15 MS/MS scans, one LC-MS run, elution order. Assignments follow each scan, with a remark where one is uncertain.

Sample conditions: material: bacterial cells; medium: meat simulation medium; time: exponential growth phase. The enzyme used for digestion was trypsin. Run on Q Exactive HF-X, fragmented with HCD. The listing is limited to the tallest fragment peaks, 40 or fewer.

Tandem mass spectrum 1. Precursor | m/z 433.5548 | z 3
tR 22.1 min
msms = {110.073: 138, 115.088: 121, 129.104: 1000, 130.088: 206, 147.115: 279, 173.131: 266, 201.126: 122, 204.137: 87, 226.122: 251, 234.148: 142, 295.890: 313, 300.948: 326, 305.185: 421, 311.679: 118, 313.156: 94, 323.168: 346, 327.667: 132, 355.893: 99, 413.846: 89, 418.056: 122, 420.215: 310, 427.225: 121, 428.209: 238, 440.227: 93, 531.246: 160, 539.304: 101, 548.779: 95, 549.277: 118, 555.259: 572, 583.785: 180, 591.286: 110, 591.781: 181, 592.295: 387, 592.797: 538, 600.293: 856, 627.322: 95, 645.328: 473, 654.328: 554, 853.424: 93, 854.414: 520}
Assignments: 147.115 y1 | 305.185 y3 | 420.215 y4 | 645.328 y6 | 323.168 y6++ | 600.293 y11++ | 539.304 b5 | 654.328 b6 | 327.667 b6++ | 440.227 b8++ | 130.088 y1-NH3 | 531.246 y5-NH3 | 627.322 y6-H2O | 591.286 y11-H2O++ | 591.781 y11-NH3++ | 129.104 a2 | 226.122 PQ internal
Likeliest peptide: VGRPEDPQDGTK
Conf.: 0.99
Not ruled out: nothing close
Calculated monoisotopic mass: 1297.6262 Da | Explained intensity: 53% | Backbone bonds with an ion: 6 of 11

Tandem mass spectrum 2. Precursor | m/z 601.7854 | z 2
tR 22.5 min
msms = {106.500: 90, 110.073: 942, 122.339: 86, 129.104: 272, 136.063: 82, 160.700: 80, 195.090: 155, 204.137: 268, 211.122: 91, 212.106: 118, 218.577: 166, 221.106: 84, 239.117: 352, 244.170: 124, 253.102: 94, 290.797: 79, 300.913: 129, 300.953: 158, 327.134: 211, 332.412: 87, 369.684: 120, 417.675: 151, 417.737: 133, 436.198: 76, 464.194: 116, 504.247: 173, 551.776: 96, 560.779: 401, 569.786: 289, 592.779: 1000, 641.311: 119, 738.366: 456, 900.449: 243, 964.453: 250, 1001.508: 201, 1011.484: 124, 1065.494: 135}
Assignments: 964.453 y8 | 1065.494 y9 | 239.117 b2 | 221.106 b2-H2O | 211.122 a2 | 592.779 precursor-H2O++ | 110.073 H immonium
Likeliest peptide: HTTEEM[+15.9949]PSVR
Conf.: 0.60
Not ruled out: none of these - 0.40

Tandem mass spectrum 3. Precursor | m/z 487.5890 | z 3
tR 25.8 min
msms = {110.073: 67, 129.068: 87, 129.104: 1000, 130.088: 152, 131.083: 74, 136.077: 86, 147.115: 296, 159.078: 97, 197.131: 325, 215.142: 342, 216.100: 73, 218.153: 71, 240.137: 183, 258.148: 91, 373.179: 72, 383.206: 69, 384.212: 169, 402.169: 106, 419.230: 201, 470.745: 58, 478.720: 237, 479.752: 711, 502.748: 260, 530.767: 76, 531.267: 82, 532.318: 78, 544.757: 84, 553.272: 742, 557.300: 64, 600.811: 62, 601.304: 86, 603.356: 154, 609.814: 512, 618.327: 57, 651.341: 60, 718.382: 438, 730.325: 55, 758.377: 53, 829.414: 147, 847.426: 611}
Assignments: 147.115 y1 | 502.748 y8++ | 553.272 y9++ | 609.814 y10++ | 129.104 y1-H2O | 130.088 y1-NH3 | 258.148 y2-NH3 | 758.377 y6-H2O | 544.757 y9-NH3++ | 600.811 y10-H2O++ | 601.304 y10-NH3++ | 215.142 a2
Likeliest peptide: EILTNNRDETQK
Conf.: 0.90
Not ruled out: nothing close
Calculated monoisotopic mass: 1459.7267 Da | Explained intensity: 45% | Backbone bonds with an ion: 4 of 11

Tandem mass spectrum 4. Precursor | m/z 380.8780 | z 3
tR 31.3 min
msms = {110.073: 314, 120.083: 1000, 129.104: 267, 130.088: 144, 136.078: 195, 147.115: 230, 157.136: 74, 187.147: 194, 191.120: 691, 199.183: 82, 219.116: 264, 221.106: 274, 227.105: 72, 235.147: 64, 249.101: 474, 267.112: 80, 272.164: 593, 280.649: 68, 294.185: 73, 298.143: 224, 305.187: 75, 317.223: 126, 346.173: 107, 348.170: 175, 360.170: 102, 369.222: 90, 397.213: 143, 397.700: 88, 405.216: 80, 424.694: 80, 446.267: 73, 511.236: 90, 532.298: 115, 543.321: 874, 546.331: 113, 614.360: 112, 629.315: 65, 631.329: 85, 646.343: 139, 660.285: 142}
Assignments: 147.115 y1 | 305.187 y3 | 397.213 y7++ | 129.104 y1-H2O | 130.088 y1-NH3 | 646.343 y6-H2O | 110.073 H immonium | 136.078 Y immonium
Likeliest peptide: LPHEYPVGTK
Conf.: 0.90
Not ruled out: nothing close
Calculated monoisotopic mass: 1139.5975 Da | Explained intensity: 18% | Backbone bonds with an ion: 3 of 9

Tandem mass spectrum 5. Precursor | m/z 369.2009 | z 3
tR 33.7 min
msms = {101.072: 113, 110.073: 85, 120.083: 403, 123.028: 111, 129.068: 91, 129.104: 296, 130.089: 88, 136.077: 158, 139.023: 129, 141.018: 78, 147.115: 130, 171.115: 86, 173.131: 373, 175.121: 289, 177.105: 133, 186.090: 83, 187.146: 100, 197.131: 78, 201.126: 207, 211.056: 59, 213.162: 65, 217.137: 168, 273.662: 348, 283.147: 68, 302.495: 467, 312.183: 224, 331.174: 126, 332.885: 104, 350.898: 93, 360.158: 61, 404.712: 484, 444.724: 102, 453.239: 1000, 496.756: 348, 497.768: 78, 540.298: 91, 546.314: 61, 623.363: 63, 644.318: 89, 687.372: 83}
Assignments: 175.121 y1 | 546.314 y5 | 273.662 y5++ | 331.174 y6++ | 404.712 y7++ | 453.239 y8++ | 302.495 y8+++ | 496.756 y9++ | 201.126 b2 | 644.318 y6-NH3 | 444.724 y8-NH3++ | 173.131 a2 | 101.072 AG-CO internal | 129.068 AG internal | 360.158 PFD internal | 120.083 F immonium
Likeliest peptide: ISPFDSAGRR
Conf.: 0.99
Not ruled out: nothing close
Calculated monoisotopic mass: 1104.5676 Da | Explained intensity: 63% | Backbone bonds with an ion: 6 of 9

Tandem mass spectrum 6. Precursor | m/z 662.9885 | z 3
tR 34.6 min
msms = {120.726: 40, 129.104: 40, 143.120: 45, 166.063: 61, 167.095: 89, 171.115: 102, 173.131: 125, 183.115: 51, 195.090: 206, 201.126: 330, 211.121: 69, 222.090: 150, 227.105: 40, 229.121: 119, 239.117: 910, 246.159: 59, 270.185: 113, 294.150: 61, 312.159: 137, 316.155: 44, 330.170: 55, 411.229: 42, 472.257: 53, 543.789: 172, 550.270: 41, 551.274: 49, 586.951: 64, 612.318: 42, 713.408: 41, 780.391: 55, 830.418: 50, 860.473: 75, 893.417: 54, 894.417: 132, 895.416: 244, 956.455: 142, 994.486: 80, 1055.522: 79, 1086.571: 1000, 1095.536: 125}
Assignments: 229.121 b2 | 201.126 a2
Likeliest peptide: VEHEESLVDDTKEDVSR
Conf.: 0.60
Not ruled out: none of these - 0.40

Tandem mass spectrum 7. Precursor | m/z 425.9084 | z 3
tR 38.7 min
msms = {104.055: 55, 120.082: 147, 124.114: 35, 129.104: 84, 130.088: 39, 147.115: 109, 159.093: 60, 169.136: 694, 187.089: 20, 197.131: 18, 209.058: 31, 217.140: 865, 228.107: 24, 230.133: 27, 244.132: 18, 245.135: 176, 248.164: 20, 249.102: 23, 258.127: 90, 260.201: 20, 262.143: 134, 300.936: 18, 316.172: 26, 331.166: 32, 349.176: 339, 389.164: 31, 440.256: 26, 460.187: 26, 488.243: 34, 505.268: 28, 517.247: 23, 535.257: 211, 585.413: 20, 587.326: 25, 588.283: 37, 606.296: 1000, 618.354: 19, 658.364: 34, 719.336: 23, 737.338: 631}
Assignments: 147.115 y1 | 248.164 y2 | 505.268 y4 | 618.354 y5 | 440.256 b4 | 587.326 b5 | 658.364 b6 | 129.104 y1-H2O | 130.088 y1-NH3 | 488.243 y4-NH3 | 244.132 y4-H2O++ | 120.082 F immonium
Likeliest peptide: KPDVFAIQETK
Conf.: 0.90
Not ruled out: nothing close
Calculated monoisotopic mass: 1274.6871 Da | Explained intensity: 11% | Backbone bonds with an ion: 6 of 10
Probable second peptide in the scan: IMAWSDK, 2+, precursor 425.72. Ions: 245.135 b2 | 262.143 y2 | 316.172 b3 | 349.176 y3 | 535.257 y4 | 606.296 y5 | 737.338 y6

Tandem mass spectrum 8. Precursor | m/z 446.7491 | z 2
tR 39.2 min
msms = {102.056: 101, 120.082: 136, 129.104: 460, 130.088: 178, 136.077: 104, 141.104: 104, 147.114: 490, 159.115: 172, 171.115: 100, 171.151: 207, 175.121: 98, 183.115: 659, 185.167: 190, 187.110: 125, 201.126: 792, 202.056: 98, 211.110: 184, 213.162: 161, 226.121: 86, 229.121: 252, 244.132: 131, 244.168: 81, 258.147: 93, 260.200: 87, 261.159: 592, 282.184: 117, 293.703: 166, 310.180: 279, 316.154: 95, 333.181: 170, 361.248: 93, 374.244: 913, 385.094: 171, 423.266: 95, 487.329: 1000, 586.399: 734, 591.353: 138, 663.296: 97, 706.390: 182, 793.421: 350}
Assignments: 147.114 y1 | 260.200 y2 | 361.248 y3 | 706.390 y6 | 793.421 y7 | 187.110 b2 | 129.104 y1-H2O | 130.088 y1-NH3 | 159.115 a2
Likeliest peptide: VSDVMTLK
Conf.: 0.99
Not ruled out: nothing close
Calculated monoisotopic mass: 891.4736 Da | Explained intensity: 21% | Backbone bonds with an ion: 5 of 7 | Protein match: Integrase/recombinase plasmid associated, putative (C122C_0165, A0ABP2B524) | Protein positions: 45-52

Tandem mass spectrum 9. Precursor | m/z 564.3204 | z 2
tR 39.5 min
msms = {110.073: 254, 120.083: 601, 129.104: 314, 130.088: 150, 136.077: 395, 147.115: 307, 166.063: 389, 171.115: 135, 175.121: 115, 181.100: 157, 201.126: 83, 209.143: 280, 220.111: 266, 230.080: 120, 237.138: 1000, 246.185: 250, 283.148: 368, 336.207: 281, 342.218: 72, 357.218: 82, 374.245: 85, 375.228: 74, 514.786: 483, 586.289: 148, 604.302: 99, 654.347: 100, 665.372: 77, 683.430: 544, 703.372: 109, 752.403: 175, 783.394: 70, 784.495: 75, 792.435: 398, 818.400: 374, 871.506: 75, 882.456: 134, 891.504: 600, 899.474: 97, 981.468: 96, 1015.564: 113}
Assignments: 147.115 y1 | 246.185 y2 | 375.228 y3 | 792.435 y7 | 891.504 y8 | 514.786 y9++ | 237.138 b2 | 336.207 b3 | 654.347 b6 | 882.456 b8 | 129.104 y1-H2O | 130.088 y1-NH3 | 357.218 y3-H2O | 209.143 a2 | 110.073 H immonium | 120.083 F immonium
Likeliest peptide: VHVGNFVEVK
Conf.: 0.99
Not ruled out: nothing close
Calculated monoisotopic mass: 1126.6135 Da | Explained intensity: 56% | Backbone bonds with an ion: 7 of 9 | Protein match: Bifunctional protein GlmU (glmU, A0AB35G1A0) | Protein positions: 343-352
Probable second peptide in the scan: FYDVDDGAVK, 2+, precursor 564.77. Ions: 374.245 y4 | 604.302 y6 | 703.372 y7 | 818.400 y8 | 981.468 y9

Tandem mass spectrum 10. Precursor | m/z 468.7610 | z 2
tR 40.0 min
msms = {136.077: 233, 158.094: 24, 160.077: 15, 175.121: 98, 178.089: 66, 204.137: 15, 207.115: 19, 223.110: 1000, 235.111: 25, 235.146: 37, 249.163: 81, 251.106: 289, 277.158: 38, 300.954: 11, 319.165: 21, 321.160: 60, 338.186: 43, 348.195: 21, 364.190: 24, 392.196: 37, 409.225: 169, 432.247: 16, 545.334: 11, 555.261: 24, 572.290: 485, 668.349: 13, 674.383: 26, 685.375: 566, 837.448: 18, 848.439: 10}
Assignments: 204.137 y2 | 319.165 y3 | 432.247 y4 | 545.334 y5 | 674.383 y6 | 837.448 y7 | 235.146 a2 | 364.190 a3 | 136.077 Y immonium
Likeliest peptide: VYEIIDGK
Conf.: 0.90
Not ruled out: nothing close
Calculated monoisotopic mass: 935.4964 Da | Explained intensity: 11% | Backbone bonds with an ion: 6 of 7

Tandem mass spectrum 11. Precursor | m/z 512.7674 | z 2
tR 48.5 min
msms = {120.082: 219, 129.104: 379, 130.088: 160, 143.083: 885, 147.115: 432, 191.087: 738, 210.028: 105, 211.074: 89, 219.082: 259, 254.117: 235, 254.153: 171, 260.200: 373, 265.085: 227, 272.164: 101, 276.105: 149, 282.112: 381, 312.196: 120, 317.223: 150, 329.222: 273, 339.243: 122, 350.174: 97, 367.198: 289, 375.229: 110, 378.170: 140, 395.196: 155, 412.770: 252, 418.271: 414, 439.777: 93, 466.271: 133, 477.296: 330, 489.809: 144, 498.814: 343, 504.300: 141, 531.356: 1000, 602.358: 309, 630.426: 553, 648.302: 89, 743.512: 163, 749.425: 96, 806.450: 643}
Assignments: 147.115 y1 | 260.200 y2 | 375.229 y3 | 602.358 y6 | 749.425 y7 | 806.450 y8 | 219.082 b2 | 276.105 b3 | 129.104 y1-H2O | 130.088 y1-NH3 | 191.087 a2 | 120.082 F immonium
Likeliest peptide: SMGFGAVDLK
Conf.: 0.99
Not ruled out: nothing close
Calculated monoisotopic mass: 1023.5059 Da | Explained intensity: 35% | Backbone bonds with an ion: 6 of 9

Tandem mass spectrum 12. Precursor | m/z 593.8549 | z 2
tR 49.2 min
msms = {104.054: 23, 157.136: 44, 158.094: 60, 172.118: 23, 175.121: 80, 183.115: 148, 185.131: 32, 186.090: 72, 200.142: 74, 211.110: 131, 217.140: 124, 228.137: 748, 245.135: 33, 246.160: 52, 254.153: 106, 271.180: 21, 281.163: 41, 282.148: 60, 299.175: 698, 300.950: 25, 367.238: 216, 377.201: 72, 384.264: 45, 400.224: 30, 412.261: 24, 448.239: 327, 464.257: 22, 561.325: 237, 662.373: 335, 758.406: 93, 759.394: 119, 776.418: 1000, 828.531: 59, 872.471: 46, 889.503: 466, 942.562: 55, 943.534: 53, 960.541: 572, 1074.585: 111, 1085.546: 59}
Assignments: 828.531 y8 | 942.562 y9 | 245.135 b2 | 217.140 a2 | 104.054 M immonium
Likeliest peptide: MINPTVGTIIK
Conf.: 0.60
Not ruled out: none of these - 0.40

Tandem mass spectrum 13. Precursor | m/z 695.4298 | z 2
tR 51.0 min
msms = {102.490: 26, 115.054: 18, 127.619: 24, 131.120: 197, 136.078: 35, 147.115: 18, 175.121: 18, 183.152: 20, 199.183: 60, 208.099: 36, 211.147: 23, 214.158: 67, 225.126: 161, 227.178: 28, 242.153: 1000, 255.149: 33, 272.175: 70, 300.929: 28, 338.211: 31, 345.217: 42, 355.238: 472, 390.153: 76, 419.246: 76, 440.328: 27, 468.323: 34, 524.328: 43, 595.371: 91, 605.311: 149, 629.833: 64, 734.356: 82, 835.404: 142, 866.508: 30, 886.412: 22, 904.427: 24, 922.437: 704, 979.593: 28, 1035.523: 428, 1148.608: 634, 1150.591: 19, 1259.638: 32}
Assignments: 147.115 y1 | 866.508 y7 | 979.593 y8 | 595.371 y10++ | 136.078 Y immonium
Likeliest peptide: LSPLLSIYKVEK
Conf.: 0.90
Not ruled out: nothing close
Calculated monoisotopic mass: 1388.8279 Da | Explained intensity: 4% | Backbone bonds with an ion: 4 of 11 | Protein match: Aldehyde-alcohol dehydrogenase (adhE, A0AB35G039) | Protein positions: 362-373

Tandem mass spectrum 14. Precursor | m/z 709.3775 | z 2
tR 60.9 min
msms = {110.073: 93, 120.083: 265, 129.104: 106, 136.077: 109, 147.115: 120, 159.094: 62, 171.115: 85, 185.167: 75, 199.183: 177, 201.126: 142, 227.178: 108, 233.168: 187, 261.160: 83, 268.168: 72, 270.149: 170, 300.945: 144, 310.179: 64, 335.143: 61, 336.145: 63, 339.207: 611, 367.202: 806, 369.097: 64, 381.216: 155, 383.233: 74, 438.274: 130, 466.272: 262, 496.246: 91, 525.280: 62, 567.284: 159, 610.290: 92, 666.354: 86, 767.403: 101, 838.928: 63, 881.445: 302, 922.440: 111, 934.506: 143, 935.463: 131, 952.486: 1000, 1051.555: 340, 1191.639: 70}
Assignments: 147.115 y1 | 381.216 y3 | 496.246 y4 | 567.284 y5 | 666.354 y6 | 767.403 y7 | 881.445 y8 | 952.486 y9 | 1051.555 y10 | 367.202 b4 | 466.272 b5 | 129.104 y1-H2O | 935.463 y9-NH3 | 339.207 a4 | 438.274 a5 | 171.115 VA internal | 201.126 TV internal | 120.083 F immonium
Likeliest peptide: [-17.0265]-QAALVANTVADSFK
Conf.: 0.99
Not ruled out: nothing close
Calculated monoisotopic mass: 1416.7249 Da | Explained intensity: 69% | Backbone bonds with an ion: 9 of 13 | Protein match: Capsular polysaccharide biosynthesis protein CpsC (KIJ12_08765, A0A9Q3SYL5) | Protein positions: 171-184

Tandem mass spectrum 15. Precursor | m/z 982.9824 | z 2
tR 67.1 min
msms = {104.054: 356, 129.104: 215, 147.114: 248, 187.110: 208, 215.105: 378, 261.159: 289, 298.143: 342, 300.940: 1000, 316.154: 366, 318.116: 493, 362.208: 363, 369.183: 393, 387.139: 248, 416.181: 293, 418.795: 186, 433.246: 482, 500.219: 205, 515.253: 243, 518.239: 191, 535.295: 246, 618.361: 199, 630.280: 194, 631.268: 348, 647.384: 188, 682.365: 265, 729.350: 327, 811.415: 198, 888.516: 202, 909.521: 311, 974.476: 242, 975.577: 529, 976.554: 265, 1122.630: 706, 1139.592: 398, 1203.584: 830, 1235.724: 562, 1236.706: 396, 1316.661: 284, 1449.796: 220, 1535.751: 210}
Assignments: 147.114 y1 | 535.295 y5 | 682.365 y6 | 811.415 y7 | 974.476 y8 | 1203.584 y11 | 1316.661 y12 | 318.116 b3 | 518.239 b5 | 129.104 y1-H2O | 1139.592 y11-CH4SO | 500.219 b5-H2O | 631.268 b6-H2O | 104.054 M immonium
Likeliest peptide: ADMLSMIGTAYEFGAM[+15.9949]LK
Conf.: 0.90
Not ruled out: nothing close
Calculated monoisotopic mass: 1963.9093 Da | Explained intensity: 33% | Backbone bonds with an ion: 9 of 17